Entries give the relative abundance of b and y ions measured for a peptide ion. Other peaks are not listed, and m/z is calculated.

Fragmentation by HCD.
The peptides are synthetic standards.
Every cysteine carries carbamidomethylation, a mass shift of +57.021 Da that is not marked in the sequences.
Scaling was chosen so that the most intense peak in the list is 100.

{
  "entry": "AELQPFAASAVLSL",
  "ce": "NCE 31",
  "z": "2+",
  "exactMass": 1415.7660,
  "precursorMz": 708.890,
  "mz_values": [132.10,201.09,219.13,314.17,332.22,442.23,589.36,660.39,828.43,915.46,975.55,986.49,1085.56,1198.65],
  "intensity_values": [25,46,100,29,18,22,2,2,14,8,9,25,22,2],
  "annotation": ["y1","b2","y2","b3","y3","b4","y6","y7","b8","b9","y10","b10","b11","b12"]
}

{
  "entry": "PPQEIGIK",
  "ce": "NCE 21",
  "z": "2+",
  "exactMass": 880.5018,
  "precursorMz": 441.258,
  "mz_values": [147.11,195.11,260.20,317.22,323.17,344.21,392.73,430.30,452.21,559.34,565.30,622.32,687.40,735.40,784.46],
  "intensity_values": [24,4,2,3,2,2,100,10,12,4,6,16,13,38,75],
  "annotation": ["y1","b2","y2","y3","b3","y6(2+)","y7(2+)","y4","b4","y5","b5","b6","y6","b7","y7"]
}

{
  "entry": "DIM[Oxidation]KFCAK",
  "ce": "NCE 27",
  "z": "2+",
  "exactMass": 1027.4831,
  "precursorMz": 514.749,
  "mz_values": [147.11,218.15,229.12,327.18,376.15,378.18,400.69,406.18,441.70,457.24,504.25,525.25,651.32,653.34,800.38,811.35,882.38],
  "intensity_values": [19,13,34,1,15,17,100,1,1,62,3,46,4,40,42,3,5],
  "annotation": ["y1","y2","b2","y5(2+)","b3","y3","y6(2+)","b6(2+)","b7(2+)","y7(2+)","b4","y4","b5","y5","y6","b6","b7"]
}

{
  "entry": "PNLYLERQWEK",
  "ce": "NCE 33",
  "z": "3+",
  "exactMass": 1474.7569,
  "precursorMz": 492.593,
  "mz_values": [147.11,212.10,276.16,325.19,373.70,438.22,443.74,462.23,488.25,494.76,507.77,576.30,590.29,600.81,632.84,665.33,689.86,746.39,875.44,886.48,988.52,1014.54,1151.58],
  "intensity_values": [33,43,9,12,3,5,100,5,6,23,3,41,2,3,55,2,73,7,8,87,15,2,11],
  "annotation": ["y1","b2","y2","b3","y5(2+)","y6(2+)","b7(2+)","y3","b4","y7(2+)","b8(2+)","y8(2+)","y4","b9(2+)","y9(2+)","b10(2+)","y10(2+)","y5","y6","b7","y7","b8","y8"]
}

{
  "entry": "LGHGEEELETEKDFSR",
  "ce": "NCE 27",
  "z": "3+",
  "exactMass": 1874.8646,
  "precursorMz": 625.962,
  "mz_values": [171.11,175.12,262.15,308.17,326.67,365.19,376.66,391.20,409.22,433.21,441.72,494.24,497.73,506.24,524.25,548.25,562.78,623.28,627.30,652.34,691.83,734.33,752.32,756.35,781.38,784.86,853.39,865.41,881.90,882.43,994.45,1011.47,1095.50,1124.56,1224.54],
  "intensity_values": [3,4,3,31,11,6,3,3,16,3,28,5,6,8,22,3,16,5,6,18,11,14,17,12,9,100,10,11,10,23,12,7,2,2,5],
  "annotation": ["b2","y1","y2","b3","y5(2+)","b4","b7(2+)","y6(2+)","y3","b8(2+)","y7(2+)","b5","b9(2+)","y8(2+)","y4","b10(2+)","y9(2+)","b6","y10(2+)","y5","y11(2+)","b13(2+)","b7","y12(2+)","y6","y13(2+)","y14(2+)","b8","y15(2+)","y7","b9","y8","b10","y9","b11"]
}

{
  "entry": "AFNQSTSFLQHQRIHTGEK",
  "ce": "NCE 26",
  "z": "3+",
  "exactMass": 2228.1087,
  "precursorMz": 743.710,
  "mz_values": [147.11,219.11,333.16,333.18,548.25,553.30,617.33,673.87,747.40,790.92,841.44,884.96,948.98,948.99,1006.01],
  "intensity_values": [4,15,5,4,3,4,5,5,13,22,32,100,28,28,65],
  "annotation": ["y1","b2","b3","y3","b5","y9(2+)","y10(2+)","y11(2+)","y12(2+)","y13(2+)","y14(2+)","y15(2+)","b16(2+)","y16(2+)","y17(2+)"]
}

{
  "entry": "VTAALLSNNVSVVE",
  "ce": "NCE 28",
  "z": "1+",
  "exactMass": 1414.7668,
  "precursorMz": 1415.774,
  "mz_values": [201.12,247.13,272.16,343.20,433.23,456.28,569.37,656.40,760.38,770.44,847.42,884.48,960.50,983.55,1070.58,1169.65,1268.72],
  "intensity_values": [2,3,3,16,2,45,45,14,2,10,2,62,3,100,11,8,4],
  "annotation": ["b2","y2","b3","b4","y4","b5","b6","b7","y7","b8","y8","b9","y9","b10","b11","b12","b13"]
}